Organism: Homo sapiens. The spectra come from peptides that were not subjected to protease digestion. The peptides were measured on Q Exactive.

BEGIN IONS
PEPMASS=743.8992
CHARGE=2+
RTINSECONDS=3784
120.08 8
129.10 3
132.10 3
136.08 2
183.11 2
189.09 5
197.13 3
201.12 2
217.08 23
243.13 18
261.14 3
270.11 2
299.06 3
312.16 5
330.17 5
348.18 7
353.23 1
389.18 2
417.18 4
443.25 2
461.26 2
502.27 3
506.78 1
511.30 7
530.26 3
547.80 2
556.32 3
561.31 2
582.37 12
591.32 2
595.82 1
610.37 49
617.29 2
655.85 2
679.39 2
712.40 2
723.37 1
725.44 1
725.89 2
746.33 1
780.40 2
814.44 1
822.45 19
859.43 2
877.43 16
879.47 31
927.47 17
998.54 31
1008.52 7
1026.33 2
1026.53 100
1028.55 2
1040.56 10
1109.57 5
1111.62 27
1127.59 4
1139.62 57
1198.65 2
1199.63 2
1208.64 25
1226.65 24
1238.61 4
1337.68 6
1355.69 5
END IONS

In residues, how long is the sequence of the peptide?
Number of residues: 14.

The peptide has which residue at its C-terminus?
L/I = leucine or isoleucine.

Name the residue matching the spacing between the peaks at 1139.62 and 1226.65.
The step is 87.03; serine (S) has residue mass 87.03 and matches it.

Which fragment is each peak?
ion	m/z
y1	132.10
internal LS-H2O	183.11
internal SE-CO	189.09
b2	197.13
internal LS	201.12
internal SE	217.08
y2-H2O	243.13
y2	261.14
internal PDG	270.11
internal VPD	312.16
y3-H2O	330.17
y3	348.18
b3	353.23
internal PDGF	417.18
y4-H2O	443.25
y4	461.26
b5	511.30
internal PDGFL	530.26
b11-H2O^2+	561.31
a6	582.37
b6	610.37
internal PDGFLS	617.29
b8	822.45
y8-H2O	859.43
y8	877.43
b9	879.47
a10	998.54
b10-H2O	1008.52
b10	1026.53
a11	1111.62
b11	1139.62
b12-H2O	1208.64
b12	1226.65
b13-H2O	1337.68
b13	1355.69

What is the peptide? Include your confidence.
VPRASVPDGFLSEL
Confidence: 99%